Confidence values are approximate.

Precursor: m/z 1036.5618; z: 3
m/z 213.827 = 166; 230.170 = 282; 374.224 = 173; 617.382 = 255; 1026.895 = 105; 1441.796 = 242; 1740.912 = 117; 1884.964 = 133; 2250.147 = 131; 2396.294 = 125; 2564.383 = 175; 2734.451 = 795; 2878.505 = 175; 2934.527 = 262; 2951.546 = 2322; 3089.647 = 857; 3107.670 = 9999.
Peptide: (+229.16)-GSP(+15.99)GPAGPK(+229.16)GSP(+15.99)GEAGRP(+15.99)GEAGLP(+15.99)GAK(+229.16) (0.35)
Precursor neutral mass: 3106.664 Da
Fragment assignments: 230.170: intact tag | 374.224: b2 | 617.382: y4 | 1441.796: y13 | 1740.912: y16 | 1884.964: y18 | 2250.147: b20 | 2396.294: y21 | 2564.383: y23 | 2734.451: y25 | 3107.670: parent

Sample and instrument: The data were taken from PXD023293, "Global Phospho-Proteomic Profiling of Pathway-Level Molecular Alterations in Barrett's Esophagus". Biological source: Homo sapiens. Experimental condition: material: esophageal biopsy; multiplexed: Barrett's esophagus, paired adjacent normal and non-Barrett's control biopsies. Digestion of the proteins employed trypsin. What were the spectra measured on? Q Exactive HF-X. Note that fragments of known charge are reported as if singly charged.